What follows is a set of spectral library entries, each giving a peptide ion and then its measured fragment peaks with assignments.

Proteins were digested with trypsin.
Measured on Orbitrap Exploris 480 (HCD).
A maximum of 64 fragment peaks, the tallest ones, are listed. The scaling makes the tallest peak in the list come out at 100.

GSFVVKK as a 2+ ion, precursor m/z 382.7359
692.378	4
645.331	3
636.374	3
632.370	5
620.411	38 <y5>
593.297	4
566.281	2
529.296	3
519.288	26
516.765	2
488.292	5
474.231	4
473.344	50 <y4>
391.195	6 <b4>
374.277	34 <y3>
374.228	4
373.732	14 <precursor-H2O^2>
373.192	3
365.218	4
363.204	3 <a4>
356.267	2 <y3-H2O>
356.213	2
354.226	21 <y6^2>
350.227	3
346.213	3 <internal-FVV>
345.224	4 <y6-H2O^2>
310.710	34 <y5^2>
292.128	10 <b3>
288.203	4
275.207	26 <y2>
274.118	22 <b3-H2O>
259.074	5
257.196	5 <y2-H2O>
247.143	9 <internal-FV>
246.125	3
245.131	3
244.165	10
235.107	6 <internal-SF>
228.170	17 <internal-VK>
219.149	15 <internal-FV-CO>
217.136	22
207.112	13 <internal-SF-CO>
196.060	2
195.076	4
175.119	10
175.087	3
173.130	3
172.115	6
171.149	2
171.113	2
169.133	2
167.081	6
158.092	2
147.113	29 <y1>
145.060	26 <b2>
143.118	12
136.075	7
130.086	14 <y1-NH3>
129.102	66 <y1-H2O>
120.081	100 <imm F>
117.066	27 <a2>
110.071	5
104.053	11
102.055	3
Estimated probability: 0.99

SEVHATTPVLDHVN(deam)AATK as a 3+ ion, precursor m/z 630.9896
1165.624	14 <y11>
1150.573	14 <b11>
1060.587	22
969.495	21 <y9>
931.549	14
922.463	18 <b9>
856.415	30 <y8>
822.402	19 <b16^2>
818.461	25
804.480	11
788.409	26 <y15^2>
787.374	11
786.883	17 <b15^2>
751.367	14 <b14^2>
741.389	20 <y7>
726.342	27 <b7>
719.882	22 <y14^2>
708.333	19 <b7-H2O>
705.379	15
693.335	10
684.359	13 <y13^2>
644.322	10 <b12^2>
634.335	12 <y12^2 iso1>
633.837	12 <y12^2>
625.310	19 <precursor-NH3^3>
624.986	18 <precursor-H2O^3>
622.328	17
621.835	14
621.338	12
620.354	10
613.303	11
604.329	19 <y6>
603.319	11
583.314	37 <y11^2>
558.964	22 <y16^3>
525.942	52 <y15^3>
524.244	19 <b5>
519.938	9
505.259	14 <y5>
492.302	13
491.807	9
485.250	15 <y9^2>
453.208	20 <b4>
428.712	12 <y8^2>
425.216	9 <a4>
412.199	10 <b8^2>
390.240	11 <y4>
371.195	23 <y7^2>
343.161	12
329.181	12
248.160	20 <y2>
237.134	12 <internal-VH>
217.082	36 <b2>
209.103	15 <internal-HA>
200.139	19
189.087	13 <a2>
175.120	12
169.133	9
147.112	46 <y1>
136.075	23
130.086	22 <y1-NH3>
129.102	100 <y1-H2O>
120.080	12
110.071	76 <imm H>
Estimated probability: 0.99

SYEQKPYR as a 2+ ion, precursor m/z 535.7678
923.438	2
896.420	2 <b7>
859.401	4
822.412	2
820.431	62 <y6>
810.346	2
803.406	8 <y6-NH3>
802.421	5 <y6-H2O>
795.395	4
785.395	2
756.433	2
691.388	41 <y5>
674.364	6 <y5-NH3>
673.389	2
659.319	2
563.330	30 <y4>
527.254	11 <precursor-NH3^2>
526.761	7 <precursor-H2O^2>
521.291	2
518.241	2
508.198	3
504.255	3
503.274	5
495.243	2
492.250	20 <y7^2>
483.740	2 <y7-NH3^2>
478.728	5
446.728	2
435.235	60 <y3>
418.207	3 <y3-NH3>
410.719	10 <y6^2>
401.714	24 <y6-H2O^2>
397.172	5
393.200	4
380.144	12 <b3>
362.132	2 <b3-H2O>
351.166	2
346.198	4 <y5^2>
337.686	6 <y5-NH3^2>
337.193	6
293.114	3 <internal-YE>
258.108	6 <internal-EQ>
257.161	3 <internal-QK>
251.102	34 <b2>
240.134	8
240.098	6 <internal-EQ-H2O>
239.150	4
223.107	100 <a2>
223.086	3
212.139	3
183.149	3
178.086	2
175.119	14 <y1>
147.113	7
147.076	3
145.097	2
136.076	11 <imm Y>
130.086	4
129.102	34
129.066	3
120.081	3
110.071	5
102.055	6 <imm E>
101.071	7 <imm Q>
Estimated probability: 0.99